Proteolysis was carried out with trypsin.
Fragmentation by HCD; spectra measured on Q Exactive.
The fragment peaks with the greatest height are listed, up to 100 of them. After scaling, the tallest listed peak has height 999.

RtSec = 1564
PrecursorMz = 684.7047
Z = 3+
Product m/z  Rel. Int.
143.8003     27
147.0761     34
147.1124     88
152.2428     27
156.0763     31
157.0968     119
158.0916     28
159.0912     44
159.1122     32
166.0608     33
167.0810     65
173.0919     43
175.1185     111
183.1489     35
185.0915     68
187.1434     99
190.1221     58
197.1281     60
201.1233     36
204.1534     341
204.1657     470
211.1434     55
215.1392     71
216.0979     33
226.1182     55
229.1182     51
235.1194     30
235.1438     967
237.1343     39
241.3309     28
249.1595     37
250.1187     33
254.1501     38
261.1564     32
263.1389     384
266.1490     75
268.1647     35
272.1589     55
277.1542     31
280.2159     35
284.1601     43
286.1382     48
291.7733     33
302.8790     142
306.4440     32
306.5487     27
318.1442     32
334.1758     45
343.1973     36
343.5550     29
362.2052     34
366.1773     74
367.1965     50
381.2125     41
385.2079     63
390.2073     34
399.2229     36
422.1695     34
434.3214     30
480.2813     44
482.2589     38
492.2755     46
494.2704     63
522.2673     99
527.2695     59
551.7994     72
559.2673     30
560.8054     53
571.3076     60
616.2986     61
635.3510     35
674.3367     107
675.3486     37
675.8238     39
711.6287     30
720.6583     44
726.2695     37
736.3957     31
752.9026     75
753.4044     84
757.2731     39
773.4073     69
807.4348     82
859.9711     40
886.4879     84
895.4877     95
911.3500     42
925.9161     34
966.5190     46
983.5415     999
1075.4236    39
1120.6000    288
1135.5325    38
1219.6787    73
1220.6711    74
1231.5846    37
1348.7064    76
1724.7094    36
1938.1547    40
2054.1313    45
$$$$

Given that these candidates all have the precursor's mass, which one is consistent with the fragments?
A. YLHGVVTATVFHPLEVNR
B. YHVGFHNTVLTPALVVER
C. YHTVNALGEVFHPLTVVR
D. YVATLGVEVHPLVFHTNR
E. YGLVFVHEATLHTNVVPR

Option D. Matched b and y ions stand at 2 for A, 1 for B, 2 for C, 17 for D and 4 for E.

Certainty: 99%
Peak assignments: 157.0968 int GV | 158.0916 y1-NH3 | 173.0919 int AT | 175.1185 y1 | 183.1489 int PL-CO | 187.1434 int TL-CO | 197.1281 int TL-H2O | 201.1233 int VE-CO | 211.1434 int PL | 215.1392 int TL | 216.0979 int TN | 229.1182 int VE | 235.1194 int HP | 235.1438 a2 | 237.1343 int VH | 254.1501 int VAT-H2O | 263.1389 b2 | 272.1589 int VAT | 286.1382 int GVE | 334.1758 b3 | 343.1973 int ATLG | 366.1773 int EVH | 385.2079 int GVEV | 390.2073 y3 | 399.2229 int LGVE | 492.2755 y8^2 | 527.2695 y4 | 551.7994 y9-H2O^2 | 560.8054 y9^2 | 674.3367 y5 | 752.9026 y13^2 | 753.4044 y13^2 M+1 | 773.4073 y6 | 859.9711 y15^2 | 886.4879 y7 | 895.4877 y16^2 | 966.5190 y8-NH3 | 983.5415 y8 | 1120.6000 y9 | 1219.6787 y10 | 1348.7064 y11